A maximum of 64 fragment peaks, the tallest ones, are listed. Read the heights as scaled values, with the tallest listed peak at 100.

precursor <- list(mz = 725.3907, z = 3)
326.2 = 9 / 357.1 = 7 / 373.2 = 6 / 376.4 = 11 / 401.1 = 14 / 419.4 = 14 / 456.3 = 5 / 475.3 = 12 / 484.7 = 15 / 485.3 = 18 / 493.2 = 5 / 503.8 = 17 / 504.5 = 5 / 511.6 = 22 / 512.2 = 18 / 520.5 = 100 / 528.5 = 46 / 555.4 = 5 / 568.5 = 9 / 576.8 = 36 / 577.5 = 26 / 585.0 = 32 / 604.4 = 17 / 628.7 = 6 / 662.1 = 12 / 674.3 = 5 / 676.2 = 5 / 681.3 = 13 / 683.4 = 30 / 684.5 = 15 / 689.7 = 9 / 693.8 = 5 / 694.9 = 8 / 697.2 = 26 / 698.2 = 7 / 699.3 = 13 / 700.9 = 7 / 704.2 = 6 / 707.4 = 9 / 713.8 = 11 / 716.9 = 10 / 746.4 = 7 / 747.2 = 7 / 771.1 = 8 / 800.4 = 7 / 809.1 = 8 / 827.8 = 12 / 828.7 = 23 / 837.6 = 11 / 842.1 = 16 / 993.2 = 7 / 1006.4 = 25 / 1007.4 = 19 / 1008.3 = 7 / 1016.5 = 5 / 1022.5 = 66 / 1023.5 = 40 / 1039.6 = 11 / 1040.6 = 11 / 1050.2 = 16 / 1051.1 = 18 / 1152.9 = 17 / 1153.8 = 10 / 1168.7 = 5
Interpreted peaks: 697.2 = y5, 1022.5 = y8, 512.2 = y8++, 568.5 = y9++, 746.4 = y13++, 456.3 = b2, 555.4 = b3, 683.4 = b4, 837.6 = b6, 1039.6 = b8, 520.5 = b8++, 1152.9 = b9, 576.8 = b9++, 684.5 = b4 iso1, 698.2 = y5 iso1, 1023.5 = y8 iso1, 1153.8 = b9 iso1
Assignment: [TMT6plex]-LLVQPGMALPEVPYM[Oxidation]DR (98%)
Mods: a TMT 6/10/11-plex tag on the N-terminus and oxidation on M15
Chemical formula: C95[13C]4H161N22[15N]O27S2
Explained intensity: 41%
Bonds covered: 7 of 16
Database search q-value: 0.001
From protein: Narbonolide/10-deoxymethynolide synthase PikA1 (PAPYR_8948, A0ABQ8U9J5)
Protein positions: 7604-7620
Stretches of unproven order: L1-L2, P5-G6, M7-A8, P10-V12, P13-R17

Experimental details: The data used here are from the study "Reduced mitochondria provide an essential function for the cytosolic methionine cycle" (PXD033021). In terms of species, the sample is from Paratrimastix pyriformis. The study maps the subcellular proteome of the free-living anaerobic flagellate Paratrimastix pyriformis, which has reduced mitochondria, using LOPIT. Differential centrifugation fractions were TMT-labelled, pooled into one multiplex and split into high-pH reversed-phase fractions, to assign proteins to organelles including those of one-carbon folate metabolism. Experimental condition: material: cells; tmt channels: differential centrifugation subcellular fractions (LOPIT). enzyme=trypsin. Peptides were fragmented with CID and the spectra were recorded on Orbitrap Fusion. Fragments were measured at unit resolution, so match them within 0.5 m/z.